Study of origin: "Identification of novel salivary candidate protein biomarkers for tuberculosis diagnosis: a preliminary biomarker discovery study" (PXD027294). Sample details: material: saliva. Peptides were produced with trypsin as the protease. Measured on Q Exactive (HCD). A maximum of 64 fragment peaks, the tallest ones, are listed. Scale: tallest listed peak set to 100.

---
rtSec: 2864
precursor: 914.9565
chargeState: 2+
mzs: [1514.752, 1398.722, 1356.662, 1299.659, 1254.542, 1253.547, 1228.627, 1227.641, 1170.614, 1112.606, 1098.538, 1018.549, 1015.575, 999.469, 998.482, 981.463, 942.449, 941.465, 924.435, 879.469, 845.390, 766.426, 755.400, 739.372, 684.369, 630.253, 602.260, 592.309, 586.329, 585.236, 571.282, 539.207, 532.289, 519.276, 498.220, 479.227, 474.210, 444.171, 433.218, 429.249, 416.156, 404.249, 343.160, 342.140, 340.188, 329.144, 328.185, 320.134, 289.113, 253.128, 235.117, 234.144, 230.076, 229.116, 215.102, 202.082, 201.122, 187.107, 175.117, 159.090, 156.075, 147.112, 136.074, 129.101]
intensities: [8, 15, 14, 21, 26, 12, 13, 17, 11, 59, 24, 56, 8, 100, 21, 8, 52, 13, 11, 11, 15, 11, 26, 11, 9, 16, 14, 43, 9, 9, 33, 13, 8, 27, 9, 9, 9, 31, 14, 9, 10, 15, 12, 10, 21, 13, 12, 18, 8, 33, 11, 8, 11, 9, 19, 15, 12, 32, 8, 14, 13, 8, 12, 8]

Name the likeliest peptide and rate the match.
ISNSAEDPFIAIHAESK
Match probability: 0.99

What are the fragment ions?
147.112 -> y1; 234.144 -> y2; 571.282 -> y5; 684.369 -> y6; 755.400 -> y7; 1015.575 -> y9; 1112.606 -> y10; 1227.641 -> y11; 1356.662 -> y12; 1514.752 -> y14; 201.122 -> b2; 129.101 -> y1-H2O

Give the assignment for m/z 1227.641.
What appears at m/z 1227.641 is y11, namely the last 11 residues (DPFIAIHAESK), charge 1+.